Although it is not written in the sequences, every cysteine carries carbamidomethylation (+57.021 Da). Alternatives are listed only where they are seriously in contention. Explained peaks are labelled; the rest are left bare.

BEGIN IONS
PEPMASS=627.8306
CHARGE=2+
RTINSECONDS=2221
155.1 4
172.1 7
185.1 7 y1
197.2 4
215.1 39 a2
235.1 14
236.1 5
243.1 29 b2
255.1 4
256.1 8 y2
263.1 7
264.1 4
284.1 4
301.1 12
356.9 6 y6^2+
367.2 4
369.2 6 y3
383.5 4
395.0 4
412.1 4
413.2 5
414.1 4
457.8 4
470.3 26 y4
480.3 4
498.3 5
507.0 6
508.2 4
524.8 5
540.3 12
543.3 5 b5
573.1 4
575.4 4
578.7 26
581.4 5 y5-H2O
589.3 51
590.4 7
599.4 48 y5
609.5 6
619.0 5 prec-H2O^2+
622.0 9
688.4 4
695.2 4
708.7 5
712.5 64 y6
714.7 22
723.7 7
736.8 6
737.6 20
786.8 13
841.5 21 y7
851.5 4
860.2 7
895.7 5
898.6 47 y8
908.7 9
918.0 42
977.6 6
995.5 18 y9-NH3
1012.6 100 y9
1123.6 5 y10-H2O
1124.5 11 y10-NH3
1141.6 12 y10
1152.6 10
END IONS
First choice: LENGEIETIAR[+10.0083]
Estimated confidence: near certain, 99%
Modifications: a heavy SILAC label on R11; Backbone bonds with an ion: 10 of 10; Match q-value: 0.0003; Taxon: Homo sapiens

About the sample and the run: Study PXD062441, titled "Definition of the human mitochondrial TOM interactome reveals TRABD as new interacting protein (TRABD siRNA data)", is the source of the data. The sample was prepared from Homo sapiens. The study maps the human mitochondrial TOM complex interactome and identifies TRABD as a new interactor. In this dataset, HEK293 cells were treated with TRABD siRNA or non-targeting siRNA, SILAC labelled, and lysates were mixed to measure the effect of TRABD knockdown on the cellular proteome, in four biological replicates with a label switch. Experimental condition: strain: HEK293 Flp-In T-REx; material: whole cell lysate; medium: SILAC DMEM high glucose with 10% dialyzed FBS; time: 72 h after siRNA transfection; silac mix: TRABD siRNA versus non-targeting siRNA. The digestion used trypsin. The measurements used Orbitrap Ascend as the mass spectrometer and HCD for fragmentation. Fragment masses are of low resolution, good to about 0.5 m/z.